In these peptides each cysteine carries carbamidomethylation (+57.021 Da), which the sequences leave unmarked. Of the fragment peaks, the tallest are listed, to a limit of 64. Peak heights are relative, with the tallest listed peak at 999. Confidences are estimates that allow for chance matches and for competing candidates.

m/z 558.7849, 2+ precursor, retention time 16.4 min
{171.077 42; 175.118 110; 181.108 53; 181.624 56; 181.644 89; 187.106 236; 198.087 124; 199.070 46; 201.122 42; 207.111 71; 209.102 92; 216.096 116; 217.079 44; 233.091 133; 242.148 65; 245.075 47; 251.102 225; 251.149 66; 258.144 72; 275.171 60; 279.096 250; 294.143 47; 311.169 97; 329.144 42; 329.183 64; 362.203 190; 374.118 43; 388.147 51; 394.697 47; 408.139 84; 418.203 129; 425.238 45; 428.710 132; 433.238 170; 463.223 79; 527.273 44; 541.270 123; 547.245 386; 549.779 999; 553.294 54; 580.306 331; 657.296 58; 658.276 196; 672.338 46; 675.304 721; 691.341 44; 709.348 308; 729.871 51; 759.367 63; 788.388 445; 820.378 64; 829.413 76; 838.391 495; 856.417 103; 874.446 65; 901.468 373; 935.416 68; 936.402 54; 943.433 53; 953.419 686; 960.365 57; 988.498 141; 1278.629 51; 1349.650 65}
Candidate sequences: {"QSLLQENER": "99%"}
Mods: none | Calculated mass: 1115.5571 Da | Precursor mass error: -1.7 ppm | Matched intensity: 45% | Bond coverage: 7 of 8 | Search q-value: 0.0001 | Protein match: Monopolar spindle protein 2 (MPS2, P53159) | Organism: Saccharomyces cerevisiae | Precursor neutral mass: 1115.555 Da
Explained peaks: {"175.118": "y1", "198.087": "b2-H2O", "199.070": "b2-NH3", "201.122": "int SL", "216.096": "b2", "242.148": "int LQ", "311.169": "b3-H2O", "329.183": "b3", "394.697": "y6^2", "418.203": "y3", "425.238": "b4-NH3", "547.245": "y4", "549.779": "prec-H2O^2", "553.294": "b5-NH3", "657.296": "y5-H2O", "658.276": "y5-NH3", "675.304": "y5", "788.388": "y6", "901.468": "y7", "988.498": "y8"}
Probably co-isolated: YDEEFASQK, charge 2, m/z 558.74; its peaks: y2 275.171, b2 279.096, y3 362.203, b3 408.139, y4 433.238, y5 580.306, y6 709.348, y7 838.391, y8 953.419

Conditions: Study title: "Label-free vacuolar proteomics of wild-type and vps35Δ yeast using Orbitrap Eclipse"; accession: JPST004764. The sample was prepared from Saccharomyces cerevisiae. Conditions of this sample: strain: BY4741; material: isolated vacuoles; genotype: vps35 deletion; time: stationary phase. Enzyme: trypsin. Setup: Orbitrap Eclipse, HCD.